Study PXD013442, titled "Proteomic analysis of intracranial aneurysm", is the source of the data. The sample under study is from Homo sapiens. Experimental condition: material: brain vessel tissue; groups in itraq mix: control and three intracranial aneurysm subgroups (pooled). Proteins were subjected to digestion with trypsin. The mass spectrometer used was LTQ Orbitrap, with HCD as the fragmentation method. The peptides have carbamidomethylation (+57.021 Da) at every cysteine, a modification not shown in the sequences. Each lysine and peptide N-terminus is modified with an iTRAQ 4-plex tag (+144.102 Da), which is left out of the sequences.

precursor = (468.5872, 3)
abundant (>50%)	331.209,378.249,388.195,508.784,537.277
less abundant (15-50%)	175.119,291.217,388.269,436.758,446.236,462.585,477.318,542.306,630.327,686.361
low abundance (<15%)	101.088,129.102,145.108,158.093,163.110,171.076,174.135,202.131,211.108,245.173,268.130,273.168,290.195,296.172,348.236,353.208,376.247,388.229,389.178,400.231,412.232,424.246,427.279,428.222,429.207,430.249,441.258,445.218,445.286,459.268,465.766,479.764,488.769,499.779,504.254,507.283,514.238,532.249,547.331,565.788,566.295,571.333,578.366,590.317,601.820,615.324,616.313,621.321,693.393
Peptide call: GADGSPGKDGVR
Confidence: high
Modifications: only the fixed ones | Monoisotopic mass: 1402.7408 Da | Protein: Collagen alpha-1(I) chain (COL1A1, P02452)
Labelled peaks:
* 145.108 = whole tag
* 158.093 = y1-NH3
* 174.135 = a1
* 175.119 = y1
* 202.131 = b1
* 245.173 = a2
* 273.168 = b2
* 331.209 = y3
* 388.195 = b3
* 388.229 = y6²⁺
* 427.279 = internal PGK
* 428.222 = y4-H2O
* 429.207 = y4-NH3
* 436.758 = y7²⁺
* 445.218 = b4
* 446.236 = y4
* 462.585 = p-H2O³⁺
* 479.764 = b8²⁺
* 499.779 = y9-H2O²⁺
* 504.254 = a5
* 508.784 = y9²⁺
* 514.238 = b5-H2O
* 532.249 = b5
* 537.277 = b9²⁺
* 542.306 = internal PGKD
* 565.788 = b10²⁺
* 566.295 = y10²⁺
* 601.820 = y11²⁺
* 615.324 = b11²⁺